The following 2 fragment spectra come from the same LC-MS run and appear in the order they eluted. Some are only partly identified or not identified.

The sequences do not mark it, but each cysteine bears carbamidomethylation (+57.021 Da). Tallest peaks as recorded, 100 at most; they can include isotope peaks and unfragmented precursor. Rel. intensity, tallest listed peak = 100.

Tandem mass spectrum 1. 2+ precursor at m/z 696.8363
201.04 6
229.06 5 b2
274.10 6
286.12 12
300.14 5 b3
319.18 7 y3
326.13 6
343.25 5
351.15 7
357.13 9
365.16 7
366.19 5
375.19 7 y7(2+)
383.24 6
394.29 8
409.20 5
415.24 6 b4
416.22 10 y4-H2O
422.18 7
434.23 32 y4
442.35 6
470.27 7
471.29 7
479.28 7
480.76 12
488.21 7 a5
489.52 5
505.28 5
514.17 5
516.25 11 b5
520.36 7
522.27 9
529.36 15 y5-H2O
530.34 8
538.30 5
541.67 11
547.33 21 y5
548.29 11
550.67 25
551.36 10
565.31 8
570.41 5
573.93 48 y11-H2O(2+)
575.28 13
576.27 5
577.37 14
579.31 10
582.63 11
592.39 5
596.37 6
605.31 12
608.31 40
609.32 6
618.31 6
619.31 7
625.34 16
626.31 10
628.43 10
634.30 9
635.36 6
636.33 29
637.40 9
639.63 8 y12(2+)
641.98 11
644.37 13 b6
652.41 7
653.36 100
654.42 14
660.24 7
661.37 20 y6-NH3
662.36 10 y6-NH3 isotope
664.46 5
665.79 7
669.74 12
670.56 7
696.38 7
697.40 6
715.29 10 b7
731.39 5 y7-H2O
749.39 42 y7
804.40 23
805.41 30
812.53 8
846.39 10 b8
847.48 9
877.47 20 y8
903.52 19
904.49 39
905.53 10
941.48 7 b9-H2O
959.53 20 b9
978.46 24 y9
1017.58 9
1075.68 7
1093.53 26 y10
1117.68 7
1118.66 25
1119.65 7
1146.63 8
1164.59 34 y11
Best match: DIADTQAMIDTAK (high)
Stretches of unproven order: T11-K13

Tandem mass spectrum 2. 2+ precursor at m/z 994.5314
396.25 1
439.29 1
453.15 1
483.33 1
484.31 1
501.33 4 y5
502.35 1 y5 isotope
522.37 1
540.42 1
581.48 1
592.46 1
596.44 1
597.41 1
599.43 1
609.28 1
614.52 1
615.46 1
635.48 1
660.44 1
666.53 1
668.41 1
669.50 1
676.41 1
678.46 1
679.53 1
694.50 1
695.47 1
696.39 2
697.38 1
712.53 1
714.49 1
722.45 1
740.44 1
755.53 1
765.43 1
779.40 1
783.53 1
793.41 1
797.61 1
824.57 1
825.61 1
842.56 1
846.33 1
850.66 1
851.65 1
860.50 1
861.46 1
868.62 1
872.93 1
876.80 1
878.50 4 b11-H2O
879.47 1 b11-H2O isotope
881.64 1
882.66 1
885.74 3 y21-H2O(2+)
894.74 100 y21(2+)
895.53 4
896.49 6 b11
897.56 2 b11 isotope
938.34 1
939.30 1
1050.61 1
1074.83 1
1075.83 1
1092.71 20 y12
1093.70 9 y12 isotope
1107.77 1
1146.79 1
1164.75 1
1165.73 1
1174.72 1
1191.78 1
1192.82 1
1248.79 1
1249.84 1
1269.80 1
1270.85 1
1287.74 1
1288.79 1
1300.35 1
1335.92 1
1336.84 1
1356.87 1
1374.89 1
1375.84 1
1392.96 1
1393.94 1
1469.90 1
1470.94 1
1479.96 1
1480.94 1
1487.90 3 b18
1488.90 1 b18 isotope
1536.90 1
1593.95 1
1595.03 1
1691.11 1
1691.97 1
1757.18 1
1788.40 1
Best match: LSPPGGSGSGVPGGGPLLPTAGR (low)

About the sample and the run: Enzyme: trypsin. Expect fragment mass errors of up to 0.5 m/z.